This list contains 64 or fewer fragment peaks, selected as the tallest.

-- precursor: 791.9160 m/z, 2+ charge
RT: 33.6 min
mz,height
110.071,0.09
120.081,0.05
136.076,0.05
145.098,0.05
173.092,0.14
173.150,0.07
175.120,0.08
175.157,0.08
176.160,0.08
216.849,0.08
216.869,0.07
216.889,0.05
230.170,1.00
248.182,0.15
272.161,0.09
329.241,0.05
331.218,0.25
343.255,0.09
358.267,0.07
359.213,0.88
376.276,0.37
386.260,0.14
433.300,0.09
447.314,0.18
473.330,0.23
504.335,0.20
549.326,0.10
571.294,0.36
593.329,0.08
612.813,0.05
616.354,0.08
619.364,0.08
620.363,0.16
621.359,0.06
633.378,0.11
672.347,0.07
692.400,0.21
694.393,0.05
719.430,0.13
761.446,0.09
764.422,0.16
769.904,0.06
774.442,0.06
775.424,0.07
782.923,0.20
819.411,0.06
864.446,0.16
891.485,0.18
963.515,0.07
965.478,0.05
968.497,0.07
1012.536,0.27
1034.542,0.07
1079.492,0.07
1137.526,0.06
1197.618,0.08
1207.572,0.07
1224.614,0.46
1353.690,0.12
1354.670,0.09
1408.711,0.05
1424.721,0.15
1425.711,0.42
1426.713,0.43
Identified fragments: 376.28 y1 +K[+229.1629], 504.34 y2 +Q, 633.38 y3 +E, 764.42 y4 +M, 1012.54 y6 +TF, 1224.61 y8 +PD, 612.81 y8 2+, 359.21 b1 +[+229.1629]-E, 571.29 b3 +PD, 672.35 b4 +T, 819.41 b5 +F, 1079.49 b7 +ME, 358.27 y1-H2O, 616.35 y3-NH3, 331.22 a1, 120.08 F immonium, 230.17 intact tag
Possible peptides:
#1 [+229.1629]-EPDTFMEQK[+229.1629] - 99%
Monoisotopic mass: 1581.8114 Da
Precursor error: +3.8 ppm
Intensity explained: 46%
Protein match: Cadherin-1 (Cdh1, Q9R0T4)
Location: 516-524
Taxon: Rattus norvegicus
Neutral mass: 1581.817 Da
Order not fixed by the main ion series: P2-D3
Probably co-isolated: [+229.1629]-GVYAVGDVC[+57.0215]GK[+229.1629]/2 at m/z 791.94, with 386.26 b2, 433.30 y2, 549.33 b3, 593.33 y3, 620.36 b4, 692.40 y4, 719.43 b5, 864.45 y6, 891.49 b7, 963.52 y7, 1197.62 y9

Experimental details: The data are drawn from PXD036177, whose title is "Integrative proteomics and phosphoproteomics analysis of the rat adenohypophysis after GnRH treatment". The sample was taken from Rattus norvegicus. Sample conditions: material: adenohypophysis; multiplexed conditions: negative control and GnRH (gonadorelin) treated. The proteins had been digested by trypsin. How were the spectra acquired? On Q Exactive HF, using HCD.